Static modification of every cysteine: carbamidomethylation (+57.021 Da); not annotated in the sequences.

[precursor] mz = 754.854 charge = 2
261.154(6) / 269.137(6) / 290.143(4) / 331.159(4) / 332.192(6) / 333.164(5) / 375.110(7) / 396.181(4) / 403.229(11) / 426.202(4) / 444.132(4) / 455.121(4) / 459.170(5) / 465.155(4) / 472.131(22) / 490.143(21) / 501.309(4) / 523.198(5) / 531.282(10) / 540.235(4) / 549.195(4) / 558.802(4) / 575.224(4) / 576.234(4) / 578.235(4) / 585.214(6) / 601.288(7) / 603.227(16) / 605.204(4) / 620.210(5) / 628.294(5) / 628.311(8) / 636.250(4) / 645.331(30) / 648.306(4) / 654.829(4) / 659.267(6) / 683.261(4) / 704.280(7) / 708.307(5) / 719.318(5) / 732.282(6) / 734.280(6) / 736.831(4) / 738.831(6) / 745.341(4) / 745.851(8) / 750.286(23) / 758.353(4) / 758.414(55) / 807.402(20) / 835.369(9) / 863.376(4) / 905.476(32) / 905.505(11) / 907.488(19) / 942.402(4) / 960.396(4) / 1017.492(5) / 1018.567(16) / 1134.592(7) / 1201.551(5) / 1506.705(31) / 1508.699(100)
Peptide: SGDDDLFINQAANK isolated at M+1 [90%]
Mods: none | Molecular formula: C63H98N18O25 | Explained intensity: 45%
Labelled peaks: y2+ = 261.154 | y3+ = 332.192 | b4+ = 375.110 | y4+ = 403.229 | int. DDDL = 459.170 | b5-H2O+ = 472.131 | b5+ = 490.143 | y5+ = 531.282 | b6-H2O+ = 585.214 | b6+ = 603.227 | y6-NH3+ = 628.311 | y6+ = 645.331 | b7-H2O+ = 732.282 | precursor-H2O++ = 745.341 | precursor-NH3++ = 745.851 | b7+ = 750.286 | y7+ = 758.414 | b8+ = 863.376 | y8+ = 905.476 | b9-NH3+ = 960.396 | y9+ = 1018.567

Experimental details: Sample: Flavobacterium johnsoniae. Recorded for this sample: medium: CYE medium. The digesting enzyme was trypsin. Data acquired on timsTOF Pro.